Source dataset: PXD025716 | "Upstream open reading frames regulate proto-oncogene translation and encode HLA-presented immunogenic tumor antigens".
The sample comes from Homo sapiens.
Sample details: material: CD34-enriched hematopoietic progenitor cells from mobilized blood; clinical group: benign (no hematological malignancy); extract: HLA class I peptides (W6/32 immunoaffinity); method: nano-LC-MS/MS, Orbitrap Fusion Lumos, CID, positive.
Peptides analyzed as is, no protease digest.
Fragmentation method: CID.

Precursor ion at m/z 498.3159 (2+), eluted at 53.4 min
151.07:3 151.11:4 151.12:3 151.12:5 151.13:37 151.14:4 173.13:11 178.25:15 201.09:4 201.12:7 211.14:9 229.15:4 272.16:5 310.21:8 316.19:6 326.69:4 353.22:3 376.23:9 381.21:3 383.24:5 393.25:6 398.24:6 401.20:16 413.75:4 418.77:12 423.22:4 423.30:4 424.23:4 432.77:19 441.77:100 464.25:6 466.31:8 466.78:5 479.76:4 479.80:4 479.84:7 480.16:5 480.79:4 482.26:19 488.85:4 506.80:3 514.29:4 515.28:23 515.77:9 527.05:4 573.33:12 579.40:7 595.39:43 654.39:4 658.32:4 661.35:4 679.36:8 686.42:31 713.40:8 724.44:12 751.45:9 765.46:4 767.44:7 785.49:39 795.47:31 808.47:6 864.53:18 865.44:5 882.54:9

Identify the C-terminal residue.
Residue: leucine or isoleucine (L/I).

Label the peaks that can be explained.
[(211.14, "b2"), (310.21, "b3"), (383.24, "b7++"), (393.25, "y7++"), (423.30, "b4"), (432.77, "b8++"), (441.77, "y8++"), (466.31, "int. PVLR"), (573.33, "y5"), (579.40, "b5"), (686.42, "y6"), (765.46, "b7"), (785.49, "y7"), (864.53, "b8"), (882.54, "y8")]

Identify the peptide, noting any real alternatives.
LPVLREGVL (high, 99%)

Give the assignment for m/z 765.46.
m/z 765.46 is b7: the first 7 residues (LPVLREG), charge 1+.